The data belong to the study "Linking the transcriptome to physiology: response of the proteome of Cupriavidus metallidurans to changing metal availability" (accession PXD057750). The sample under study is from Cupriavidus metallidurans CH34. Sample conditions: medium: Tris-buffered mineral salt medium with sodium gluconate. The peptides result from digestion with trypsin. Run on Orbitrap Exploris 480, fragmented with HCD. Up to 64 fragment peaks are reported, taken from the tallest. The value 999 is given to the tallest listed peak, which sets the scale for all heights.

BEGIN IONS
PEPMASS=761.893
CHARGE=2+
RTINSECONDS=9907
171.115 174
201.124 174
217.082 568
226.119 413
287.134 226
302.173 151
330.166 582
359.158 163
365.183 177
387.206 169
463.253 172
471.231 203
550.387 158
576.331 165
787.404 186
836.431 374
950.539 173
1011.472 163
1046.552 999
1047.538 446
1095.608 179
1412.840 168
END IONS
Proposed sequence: TDLFPIMELGTSAK (prob. 90%)
Formula: C68H111N15O22S | Matched intensity: 52% | Bond coverage: 6 of 13 | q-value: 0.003 | Organism: Cupriavidus metallidurans | Measured neutral mass: 1521.771 Da
Identified fragments: {"y2-NH3": 201.124, "b2": 217.082, "a3": 302.173, "b3": 330.166, "y5": 463.253, "y6": 576.331, "y8": 836.431, "y10": 1046.552}